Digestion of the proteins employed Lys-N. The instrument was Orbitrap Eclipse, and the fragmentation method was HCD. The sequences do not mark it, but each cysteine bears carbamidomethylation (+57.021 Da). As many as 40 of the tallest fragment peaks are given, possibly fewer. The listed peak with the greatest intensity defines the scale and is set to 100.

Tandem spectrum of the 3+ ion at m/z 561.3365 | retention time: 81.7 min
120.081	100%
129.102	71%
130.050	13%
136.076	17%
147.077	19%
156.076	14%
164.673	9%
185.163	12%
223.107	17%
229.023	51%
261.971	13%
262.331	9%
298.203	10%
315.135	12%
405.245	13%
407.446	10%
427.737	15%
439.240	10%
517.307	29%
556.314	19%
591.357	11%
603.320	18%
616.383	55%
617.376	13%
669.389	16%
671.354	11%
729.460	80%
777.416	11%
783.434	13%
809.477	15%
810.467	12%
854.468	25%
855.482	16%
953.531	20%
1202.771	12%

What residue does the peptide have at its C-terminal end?
It is threonine (T).

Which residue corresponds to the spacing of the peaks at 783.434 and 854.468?
gap=71.034; residue=alanine (A); residue mass=71.037

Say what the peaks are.
427.737 -> b8++, 517.307 -> y4, 556.314 -> b5, 616.383 -> y5, 669.389 -> b6, 729.460 -> y6, 783.434 -> b7, 854.468 -> b8, 953.531 -> b9

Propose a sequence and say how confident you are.
KEANLLNAVIVQRLT - confident, 99%